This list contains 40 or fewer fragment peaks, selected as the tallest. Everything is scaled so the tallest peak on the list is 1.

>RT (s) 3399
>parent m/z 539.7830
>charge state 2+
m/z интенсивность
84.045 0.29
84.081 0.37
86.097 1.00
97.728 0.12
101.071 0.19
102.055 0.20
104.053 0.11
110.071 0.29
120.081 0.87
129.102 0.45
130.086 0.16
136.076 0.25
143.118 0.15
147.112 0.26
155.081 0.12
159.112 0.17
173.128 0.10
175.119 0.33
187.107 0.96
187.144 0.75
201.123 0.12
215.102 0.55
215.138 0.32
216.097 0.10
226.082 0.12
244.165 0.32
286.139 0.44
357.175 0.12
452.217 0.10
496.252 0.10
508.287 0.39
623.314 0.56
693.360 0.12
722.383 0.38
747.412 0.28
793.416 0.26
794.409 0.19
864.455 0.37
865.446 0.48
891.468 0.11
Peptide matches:
  DVAAVN(deam)GLYR, probability 0.99
PTMs: deamidation on N6 | Chemical formula: C47H75N13O16 | Intensity explained: 45% | Organism: Mus musculus | Observed mass: 1077.551 Da | Stretches of unproven order: D1-V2, G7-Y9
Matched peaks: imm(L/I) = 86.097; imm(Y) = 136.076; y1 = 175.119; a2 = 187.107; b2 = 215.102; b3 = 286.139; b4 = 357.175; y4 = 508.287; y5 = 623.314; y6 = 722.383; y7 = 793.416; y8 = 864.455

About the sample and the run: Sampled organism(s): Mus musculus. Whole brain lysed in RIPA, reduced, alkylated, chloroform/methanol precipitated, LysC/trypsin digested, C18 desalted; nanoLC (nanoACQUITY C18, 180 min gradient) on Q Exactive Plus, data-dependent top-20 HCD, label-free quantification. Sample conditions: material: whole brain; genotype: microglia-specific Grb2 knockout (Cx3cr1-Cre Grb2 fl/fl); health: hydrocephalus. Digestion was done with trypsin. Precursors were fragmented using HCD; instrument: Q Exactive Plus.